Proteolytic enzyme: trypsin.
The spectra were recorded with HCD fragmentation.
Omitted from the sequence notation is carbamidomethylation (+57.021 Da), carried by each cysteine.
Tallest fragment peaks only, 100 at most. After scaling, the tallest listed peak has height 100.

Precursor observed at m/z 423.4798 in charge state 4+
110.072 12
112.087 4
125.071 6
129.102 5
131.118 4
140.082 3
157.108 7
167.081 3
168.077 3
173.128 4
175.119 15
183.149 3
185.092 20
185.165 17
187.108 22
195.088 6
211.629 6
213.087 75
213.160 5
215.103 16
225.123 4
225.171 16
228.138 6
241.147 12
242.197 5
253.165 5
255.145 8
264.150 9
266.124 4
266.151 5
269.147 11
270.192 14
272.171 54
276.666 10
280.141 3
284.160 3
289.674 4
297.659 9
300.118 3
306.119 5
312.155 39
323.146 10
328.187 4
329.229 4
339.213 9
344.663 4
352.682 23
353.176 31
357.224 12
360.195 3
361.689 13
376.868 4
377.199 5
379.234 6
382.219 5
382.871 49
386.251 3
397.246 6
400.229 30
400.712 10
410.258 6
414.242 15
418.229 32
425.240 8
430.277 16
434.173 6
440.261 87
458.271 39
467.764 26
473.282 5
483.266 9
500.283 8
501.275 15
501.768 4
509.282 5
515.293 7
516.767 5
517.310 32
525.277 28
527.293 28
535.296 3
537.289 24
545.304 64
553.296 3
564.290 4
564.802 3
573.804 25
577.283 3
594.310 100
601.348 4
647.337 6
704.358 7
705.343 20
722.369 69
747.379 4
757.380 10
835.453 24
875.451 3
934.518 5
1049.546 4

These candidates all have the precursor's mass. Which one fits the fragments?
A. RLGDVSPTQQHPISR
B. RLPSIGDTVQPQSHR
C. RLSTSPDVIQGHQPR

Answer: C
Count of matched b and y ions: 2 for A, 2 for B and 22 for C.

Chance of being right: 99%
Peaks accounted for: 110.072: imm(H); 112.087: imm(R-NH3); 157.108: y1-H2O; 167.081: int SP-H2O; 175.119: y1; 185.092: int SP; 185.165: int VI-CO; 187.108: int DV-CO; 195.088: int GH; 213.087: int PD; 213.160: int VI; 215.103: int DV; 242.197: a2; 253.165: b2-NH3; 255.145: y2-NH3; 264.150: b5-H2O++; 266.124: int HQ; 269.147: y4++; 270.192: b2; 272.171: y2; 297.659: y5++; 300.118: int SPD; 312.155: int PDV; 323.146: int QGH; 328.187: int DVI; 329.229: a3; 339.213: b3-H2O; 353.176: y6-NH3++; 357.224: b3; 361.689: y6++; 382.219: y3-H2O; 382.871: y10+++; 400.229: y3; 418.229: y7++; 425.240: int PDVI; 430.277: a4; 440.261: b4-H2O; 458.271: b4; 467.764: y8++; 516.767: y9-NH3++; 517.310: a5; 525.277: y9++; 527.293: b5-H2O; 537.289: y4; 545.304: b5; 553.296: int PDVIQ; 564.802: y10-H2O++; 573.804: y10++; 577.283: y5-NH3; 594.310: y5; 705.343: y6-NH3; 722.369: y6; 757.380: b7; 835.453: y7; 934.518: y8; 1049.546: y9